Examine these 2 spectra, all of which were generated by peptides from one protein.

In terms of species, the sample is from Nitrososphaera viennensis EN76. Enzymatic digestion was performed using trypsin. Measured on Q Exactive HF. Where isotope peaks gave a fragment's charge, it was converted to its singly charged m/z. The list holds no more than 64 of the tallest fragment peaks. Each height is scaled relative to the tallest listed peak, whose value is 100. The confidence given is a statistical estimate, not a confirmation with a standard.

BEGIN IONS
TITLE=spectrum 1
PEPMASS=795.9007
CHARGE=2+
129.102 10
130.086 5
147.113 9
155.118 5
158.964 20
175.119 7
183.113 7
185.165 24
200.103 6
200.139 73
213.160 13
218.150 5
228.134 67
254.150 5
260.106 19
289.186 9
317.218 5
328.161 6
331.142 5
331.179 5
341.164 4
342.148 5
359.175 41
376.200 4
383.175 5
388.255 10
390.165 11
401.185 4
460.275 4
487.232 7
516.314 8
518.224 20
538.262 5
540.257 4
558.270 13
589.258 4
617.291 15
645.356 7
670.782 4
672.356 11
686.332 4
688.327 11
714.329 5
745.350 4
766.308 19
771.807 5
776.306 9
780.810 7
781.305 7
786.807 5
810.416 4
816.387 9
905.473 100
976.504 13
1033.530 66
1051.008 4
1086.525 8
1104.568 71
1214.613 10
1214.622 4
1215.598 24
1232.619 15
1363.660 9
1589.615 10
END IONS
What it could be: {"NLMQAGAPYEQVAAK": 0.99}
Annotation: 129.102 [y(1)-H2O+] | 130.086 [y(1)-NH3+] | 147.113 [y(1)+] | 200.103 [internal-QA] | 200.139 [a(2)+] | 218.150 [y(2)+] | 228.134 [b(2)+] | 260.106 [internal-MQ] | 289.186 [y(3)+] | 328.161 [internal-QAGA] | 331.142 [internal-MQA] | 331.179 [a(3)+] | 341.164 [b(3)-H2O+] | 342.148 [b(3)-NH3+] | 359.175 [b(3)+] | 388.255 [y(4)+] | 390.165 [internal-PYE] | 487.232 [b(4)+] | 516.314 [y(5)+] | 518.224 [internal-PYEQ] | 540.257 [b(5)-H2O+] | 558.270 [b(5)+] | 617.291 [internal-PYEQV] | 645.356 [y(6)+] | 686.332 [b(7)+] | 688.327 [internal-PYEQVA] | 905.473 [y(8)+] | 976.504 [y(9)+] | 1033.530 [y(10)+] | 1104.568 [y(11)+] | 1214.613 [y(12)-H2O+] | 1215.598 [y(12)-NH3+] | 1232.619 [y(12)+] | 1363.660 [y(13)+]

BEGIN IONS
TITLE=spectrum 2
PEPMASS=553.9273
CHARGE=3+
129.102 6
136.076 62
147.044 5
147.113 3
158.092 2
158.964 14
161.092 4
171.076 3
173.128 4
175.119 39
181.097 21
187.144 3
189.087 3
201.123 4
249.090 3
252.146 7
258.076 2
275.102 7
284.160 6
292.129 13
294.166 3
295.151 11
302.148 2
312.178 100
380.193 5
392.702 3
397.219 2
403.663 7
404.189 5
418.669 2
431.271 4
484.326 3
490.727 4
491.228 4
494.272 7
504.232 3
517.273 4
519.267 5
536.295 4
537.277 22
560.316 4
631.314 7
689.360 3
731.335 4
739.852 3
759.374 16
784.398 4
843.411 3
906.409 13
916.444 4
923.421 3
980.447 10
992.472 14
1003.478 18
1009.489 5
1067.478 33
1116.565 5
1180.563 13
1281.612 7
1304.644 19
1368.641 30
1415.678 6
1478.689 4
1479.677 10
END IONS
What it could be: {"YQSTLSGSM[+15.9949]EEQRK": 0.99}
Annotation: 129.102 [y(1)-H2O+] | 136.076 [Imm-Y] | 147.113 [y(1)+] | 275.102 [b(2)-NH3+] | 292.129 [b(2)+] | 431.271 [y(3)+] | 490.727 [y(8)++] | 491.228 [y(8)++ iso1] | 560.316 [y(4)+] | 689.360 [y(5)+] | 739.852 [y(13)-H2O++] | 916.444 [y(8)-CH4SO+] | 923.421 [y(7)+] | 980.447 [y(8)+] | 1003.478 [y(9)-CH4SO+] | 1067.478 [y(9)+] | 1116.565 [y(10)-CH4SO+] | 1180.563 [y(10)+] | 1281.612 [y(11)+] | 1304.644 [y(12)-CH4SO+] | 1368.641 [y(12)+] | 1478.689 [y(13)-H2O+] | 1479.677 [y(13)-NH3+]

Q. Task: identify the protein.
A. Putative iron/lead transporter (NVIE_013460, A0A060HJ83).

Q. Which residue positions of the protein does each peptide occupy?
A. YQSTLSGSMEEQRK (176-189), NLMQAGAPYEQVAAK (447-461).

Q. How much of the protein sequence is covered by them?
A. Covered: 29 of 787 residues = 4%.